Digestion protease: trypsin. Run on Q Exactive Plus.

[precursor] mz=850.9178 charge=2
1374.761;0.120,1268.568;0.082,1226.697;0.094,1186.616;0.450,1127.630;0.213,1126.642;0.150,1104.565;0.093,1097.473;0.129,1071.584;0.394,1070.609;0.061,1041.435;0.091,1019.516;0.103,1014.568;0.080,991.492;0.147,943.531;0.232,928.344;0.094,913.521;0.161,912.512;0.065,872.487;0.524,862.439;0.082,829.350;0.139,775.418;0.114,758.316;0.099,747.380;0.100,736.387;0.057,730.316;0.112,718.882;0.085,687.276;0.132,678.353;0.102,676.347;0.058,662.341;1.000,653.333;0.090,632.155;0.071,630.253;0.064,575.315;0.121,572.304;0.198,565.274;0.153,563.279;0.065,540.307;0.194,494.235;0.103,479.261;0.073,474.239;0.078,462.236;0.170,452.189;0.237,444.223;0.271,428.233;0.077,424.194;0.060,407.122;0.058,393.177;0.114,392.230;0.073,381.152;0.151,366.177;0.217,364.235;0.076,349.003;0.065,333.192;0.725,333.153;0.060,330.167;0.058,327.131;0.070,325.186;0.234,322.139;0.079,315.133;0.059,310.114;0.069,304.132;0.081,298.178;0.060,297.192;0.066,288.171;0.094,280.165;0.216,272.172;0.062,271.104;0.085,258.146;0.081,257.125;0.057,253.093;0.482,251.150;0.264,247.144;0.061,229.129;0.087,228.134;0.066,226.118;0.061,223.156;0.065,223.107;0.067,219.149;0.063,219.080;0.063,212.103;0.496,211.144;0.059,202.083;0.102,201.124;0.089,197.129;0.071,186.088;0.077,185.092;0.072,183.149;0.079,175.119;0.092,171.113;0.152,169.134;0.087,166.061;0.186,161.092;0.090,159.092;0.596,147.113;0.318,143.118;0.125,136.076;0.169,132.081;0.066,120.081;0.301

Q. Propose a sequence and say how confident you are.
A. C[Trioxidation]LIHDGAAPISLEWK (0.90)

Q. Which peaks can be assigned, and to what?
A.
mz,ion
147.113,y1
159.092,immonium W
280.165,int(PIS-H2O)
298.178,int(PIS)
310.114,int(HDG)
315.133,int(DGAA)
330.167,int(SLE)
333.192,y2
364.235,int(LIH)
366.177,int(IHD)
381.152,int(HDGA)
428.233,y7-NH3++
444.223,y3-H2O
462.236,y3
479.261,int(LIHD)
575.315,y4
630.253,b5
653.333,y12-H2O++
662.341,y5
687.276,b6
718.882,y13++
730.316,a7
758.316,b7
775.418,y14++
829.350,b8
872.487,y7
943.531,y8
1014.568,y9
1071.584,y10
1186.616,y11

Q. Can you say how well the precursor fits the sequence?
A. The expected m/z is 850.9193, making the error -1.7 ppm.

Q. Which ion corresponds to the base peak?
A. That peak, m/z 662.341, is y5: the last 5 residues (SLEWK), charge 1+.